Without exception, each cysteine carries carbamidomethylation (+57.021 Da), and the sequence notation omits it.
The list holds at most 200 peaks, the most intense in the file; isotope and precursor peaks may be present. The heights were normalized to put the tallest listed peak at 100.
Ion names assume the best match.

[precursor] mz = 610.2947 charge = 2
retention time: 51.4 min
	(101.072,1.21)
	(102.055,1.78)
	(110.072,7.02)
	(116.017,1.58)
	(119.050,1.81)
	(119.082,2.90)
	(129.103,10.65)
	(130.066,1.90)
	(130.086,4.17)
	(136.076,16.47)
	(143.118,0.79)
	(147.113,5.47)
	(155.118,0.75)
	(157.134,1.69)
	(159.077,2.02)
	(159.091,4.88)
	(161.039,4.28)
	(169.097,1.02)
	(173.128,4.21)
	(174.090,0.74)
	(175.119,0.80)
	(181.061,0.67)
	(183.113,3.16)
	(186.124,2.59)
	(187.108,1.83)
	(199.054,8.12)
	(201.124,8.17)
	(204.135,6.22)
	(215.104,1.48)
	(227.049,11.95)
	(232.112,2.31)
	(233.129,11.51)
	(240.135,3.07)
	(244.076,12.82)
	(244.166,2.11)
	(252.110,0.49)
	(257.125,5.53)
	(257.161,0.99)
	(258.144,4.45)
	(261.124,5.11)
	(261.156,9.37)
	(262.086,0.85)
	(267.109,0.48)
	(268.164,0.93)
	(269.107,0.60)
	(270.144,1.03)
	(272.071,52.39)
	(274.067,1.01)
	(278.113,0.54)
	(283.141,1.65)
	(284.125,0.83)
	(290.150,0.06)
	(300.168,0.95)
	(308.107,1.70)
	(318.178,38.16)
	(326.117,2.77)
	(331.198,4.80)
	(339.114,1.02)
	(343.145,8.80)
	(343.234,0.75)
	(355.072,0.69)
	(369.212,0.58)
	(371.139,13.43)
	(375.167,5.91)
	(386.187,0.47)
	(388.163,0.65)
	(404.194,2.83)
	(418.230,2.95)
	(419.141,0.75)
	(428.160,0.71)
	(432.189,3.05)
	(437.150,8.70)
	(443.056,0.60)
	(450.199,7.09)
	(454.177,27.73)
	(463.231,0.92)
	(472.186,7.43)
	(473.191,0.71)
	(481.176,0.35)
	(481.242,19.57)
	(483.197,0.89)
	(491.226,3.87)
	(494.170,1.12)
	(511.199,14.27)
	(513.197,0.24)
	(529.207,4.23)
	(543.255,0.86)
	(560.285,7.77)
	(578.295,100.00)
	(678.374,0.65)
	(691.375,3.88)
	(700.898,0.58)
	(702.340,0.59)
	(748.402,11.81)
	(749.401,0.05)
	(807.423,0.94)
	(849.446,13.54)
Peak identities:
- 147.113: y1 +K
- 204.135: y2 +G
- 261.156: y3 +G
- 318.178: y4 +G
- 481.242: y5 +Y
- 578.295: y6 +P
- 691.375: y7 +I
- 748.402: y8 +G
- 849.446: y9 +T
- 272.071: b2 +CQ(-nh3)
- 371.139: b3 +V
- 472.186: b4 +T
- 529.207: b5 +G
- 129.103: y1-H2O
- 130.086: y1-NH3
- 186.124: y2-H2O
- 187.108: y2-NH3
- 300.168: y4-H2O
- 454.177: b4-H2O
- 511.199: b5-H2O
- 244.076: a2
- 343.145: a3
- 159.077: int TG
- 173.128: int VT-CO
- 183.113: int VT-H2O
- 201.124: int VT
- 233.129: int PY-CO
- 240.135: int VTG-H2O
- 258.144: int VTG
- 261.124: int PY
- 268.164: int GIP
- 278.113: int YGG
- 369.212: int TGIP
- 375.167: int PYGG
- 432.189: int PYGGG
- 136.076: imm. Y
- 473.191: b4+i
- 749.401: y8+i
Sequence: CQ(-nh3)VTGIPYGGGK
Confidence: leaning
Other possibilities: none
Neutral mass: 1218.575 Da

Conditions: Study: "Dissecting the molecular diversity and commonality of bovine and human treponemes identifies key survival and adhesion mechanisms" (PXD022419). The sample: material: cell pellet. The proteins were cleaved with trypsin. Instrument of acquisition: Q Exactive.